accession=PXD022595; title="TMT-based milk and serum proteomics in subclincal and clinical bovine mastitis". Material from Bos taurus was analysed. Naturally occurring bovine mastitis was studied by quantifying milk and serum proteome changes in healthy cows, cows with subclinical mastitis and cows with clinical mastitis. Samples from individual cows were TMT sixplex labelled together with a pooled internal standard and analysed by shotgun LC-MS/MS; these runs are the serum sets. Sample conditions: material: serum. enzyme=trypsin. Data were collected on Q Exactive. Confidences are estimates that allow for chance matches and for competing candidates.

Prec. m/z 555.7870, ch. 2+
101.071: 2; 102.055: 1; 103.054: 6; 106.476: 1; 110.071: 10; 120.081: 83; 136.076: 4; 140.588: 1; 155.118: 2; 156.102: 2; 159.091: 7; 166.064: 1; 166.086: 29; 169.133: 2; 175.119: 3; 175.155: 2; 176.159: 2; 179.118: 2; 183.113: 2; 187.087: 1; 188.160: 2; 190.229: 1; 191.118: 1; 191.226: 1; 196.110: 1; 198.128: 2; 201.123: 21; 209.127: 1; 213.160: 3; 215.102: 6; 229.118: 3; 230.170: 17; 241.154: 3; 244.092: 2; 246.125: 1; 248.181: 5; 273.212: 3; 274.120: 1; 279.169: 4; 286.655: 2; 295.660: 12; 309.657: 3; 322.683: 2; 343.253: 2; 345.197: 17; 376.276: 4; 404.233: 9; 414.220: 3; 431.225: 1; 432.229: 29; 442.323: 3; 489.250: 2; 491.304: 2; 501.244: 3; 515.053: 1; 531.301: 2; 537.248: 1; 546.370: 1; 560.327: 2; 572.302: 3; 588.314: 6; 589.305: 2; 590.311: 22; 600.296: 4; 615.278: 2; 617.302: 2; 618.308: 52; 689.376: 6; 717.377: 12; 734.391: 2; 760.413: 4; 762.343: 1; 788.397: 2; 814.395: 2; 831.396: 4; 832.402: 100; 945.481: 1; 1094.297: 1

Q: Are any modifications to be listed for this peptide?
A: Yes, the peptide carries a TMT 6/10/11-plex tag on the N-terminus.

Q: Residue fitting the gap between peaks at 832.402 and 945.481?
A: The separation is 113.079, consistent with leucine or isoleucine (L/I) at residue mass 113.084.

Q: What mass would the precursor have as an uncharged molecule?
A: 1109.559 Da, which is the difference m/z − 1.00728 multiplied by 2.

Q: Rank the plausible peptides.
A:
- (tmt)-DSWVDIF - confident, 98%

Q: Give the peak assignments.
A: imm. F (120.08), imm. W (159.09), y1 (166.09), DI-CO internal (201.12), VD internal (215.10), DI internal (229.12), cleaved tag (230.17), SW-CO internal (246.13), SW internal (274.12), y2 (279.17), b1 (345.20), a2 (404.23), b2-H2O (414.22), b2 (432.23), a3 (590.31), b3-H2O (600.30), b3 (618.31), b4 (717.38), b5-H2O (814.40), b5 (832.40), b6 (945.48)

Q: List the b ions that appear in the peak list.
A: b1, b2, b3, b4, b5 and b6.

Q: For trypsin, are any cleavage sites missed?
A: None present.